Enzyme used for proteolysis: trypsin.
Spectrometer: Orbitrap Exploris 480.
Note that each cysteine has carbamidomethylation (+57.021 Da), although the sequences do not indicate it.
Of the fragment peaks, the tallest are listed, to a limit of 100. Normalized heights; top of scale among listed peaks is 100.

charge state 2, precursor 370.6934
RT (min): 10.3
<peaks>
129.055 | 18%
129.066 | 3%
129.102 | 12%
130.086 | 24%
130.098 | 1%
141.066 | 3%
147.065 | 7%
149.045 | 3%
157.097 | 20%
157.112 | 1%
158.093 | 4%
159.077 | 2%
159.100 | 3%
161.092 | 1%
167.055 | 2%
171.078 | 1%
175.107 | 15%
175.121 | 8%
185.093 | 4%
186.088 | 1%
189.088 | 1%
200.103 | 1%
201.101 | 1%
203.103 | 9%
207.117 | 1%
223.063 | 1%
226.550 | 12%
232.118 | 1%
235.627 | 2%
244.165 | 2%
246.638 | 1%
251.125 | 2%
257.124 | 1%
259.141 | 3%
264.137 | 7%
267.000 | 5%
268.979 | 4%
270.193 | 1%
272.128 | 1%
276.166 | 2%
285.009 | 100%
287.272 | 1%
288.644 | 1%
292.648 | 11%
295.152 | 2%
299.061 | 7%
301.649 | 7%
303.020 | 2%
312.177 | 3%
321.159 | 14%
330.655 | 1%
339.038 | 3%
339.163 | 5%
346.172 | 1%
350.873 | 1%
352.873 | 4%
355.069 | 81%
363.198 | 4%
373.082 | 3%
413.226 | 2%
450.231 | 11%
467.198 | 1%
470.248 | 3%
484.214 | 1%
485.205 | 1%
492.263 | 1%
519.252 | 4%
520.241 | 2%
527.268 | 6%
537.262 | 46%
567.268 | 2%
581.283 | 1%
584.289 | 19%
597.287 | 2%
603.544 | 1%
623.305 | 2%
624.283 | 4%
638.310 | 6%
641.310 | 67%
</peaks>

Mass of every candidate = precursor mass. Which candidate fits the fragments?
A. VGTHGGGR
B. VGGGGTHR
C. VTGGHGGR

Option: B; peptide: VGGGGTHR.

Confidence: 0.99
Identified fragments:
175.121  y1+
312.177  y2+
413.226  y3+
470.248  y4+
235.627  y4++
527.268  y5+
264.137  y5++
584.289  y6+
292.648  y6++
641.310  y7+
321.159  y7++
157.097  b2+
158.093  y1-NH3+
295.152  y2-NH3+
567.268  y6-NH3+
623.305  y7-H2O+
624.283  y7-NH3+
129.102  a2+
Likely co-fragmented peptide: TTSSSTR, charge 2, m/z 370.18; its peaks: b2+ 203.103, y2+ 276.166, y3+ 363.198, y4+ 450.231, y5+ 537.262, y6+ 638.310